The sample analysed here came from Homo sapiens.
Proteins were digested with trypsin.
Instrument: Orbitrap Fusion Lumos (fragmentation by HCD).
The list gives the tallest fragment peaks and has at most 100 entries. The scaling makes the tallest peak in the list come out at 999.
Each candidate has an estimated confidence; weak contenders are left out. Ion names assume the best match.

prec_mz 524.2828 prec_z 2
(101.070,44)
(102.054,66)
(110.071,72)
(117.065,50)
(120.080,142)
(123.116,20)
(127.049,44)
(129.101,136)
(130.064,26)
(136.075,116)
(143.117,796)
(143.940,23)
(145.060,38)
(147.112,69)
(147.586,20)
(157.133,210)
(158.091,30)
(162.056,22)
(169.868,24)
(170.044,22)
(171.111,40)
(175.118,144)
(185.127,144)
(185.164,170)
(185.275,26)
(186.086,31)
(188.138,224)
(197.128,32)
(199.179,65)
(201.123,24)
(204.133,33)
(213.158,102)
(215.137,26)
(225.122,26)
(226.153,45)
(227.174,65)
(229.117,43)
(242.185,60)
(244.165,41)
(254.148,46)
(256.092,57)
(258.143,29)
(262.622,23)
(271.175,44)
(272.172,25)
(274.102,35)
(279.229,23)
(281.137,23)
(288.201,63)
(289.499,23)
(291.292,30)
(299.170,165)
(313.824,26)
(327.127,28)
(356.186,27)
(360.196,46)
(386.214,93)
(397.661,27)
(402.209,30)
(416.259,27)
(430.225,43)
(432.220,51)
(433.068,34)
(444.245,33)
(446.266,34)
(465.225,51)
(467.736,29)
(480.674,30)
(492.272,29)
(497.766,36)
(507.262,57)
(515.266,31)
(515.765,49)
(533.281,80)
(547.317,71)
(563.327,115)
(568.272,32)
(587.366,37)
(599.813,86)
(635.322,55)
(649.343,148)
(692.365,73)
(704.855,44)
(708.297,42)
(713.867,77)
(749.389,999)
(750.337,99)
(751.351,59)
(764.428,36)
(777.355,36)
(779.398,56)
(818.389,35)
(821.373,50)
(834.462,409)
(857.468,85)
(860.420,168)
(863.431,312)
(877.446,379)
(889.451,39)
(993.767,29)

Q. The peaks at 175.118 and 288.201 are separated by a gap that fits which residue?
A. The gap amounts to 113.083; the matching residue is leucine or isoleucine (L/I) at residue mass 113.084.

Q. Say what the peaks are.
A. 175.118 is y1, 288.201 is y2, 416.259 is y3, 563.327 is y4, 692.365 is y5, 749.389 is y6, 877.446 is y7, 171.111 is b1, 299.170 is b2, 356.186 is b3, 158.091 is y1-NH3, 860.420 is y7-NH3, 430.225 is y7-H2O++, 143.117 is a1, 271.175 is a2, 515.765 is prec-NH3++, 101.070 is imm. Q, 102.054 is imm. E, 120.080 is imm. F

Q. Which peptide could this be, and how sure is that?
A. [Carbamidomethyl]-LQGEFQLR
Probability: 90%
Could also be: none found

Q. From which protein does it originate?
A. Cytoplasmic dynein 1 heavy chain 1 (DYNC1H1, Q14204), residues 3734 to 3741.

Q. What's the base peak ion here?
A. The ion at m/z 749.389 is y6, corresponding to the last 6 residues (GEFQLR), charge 1+.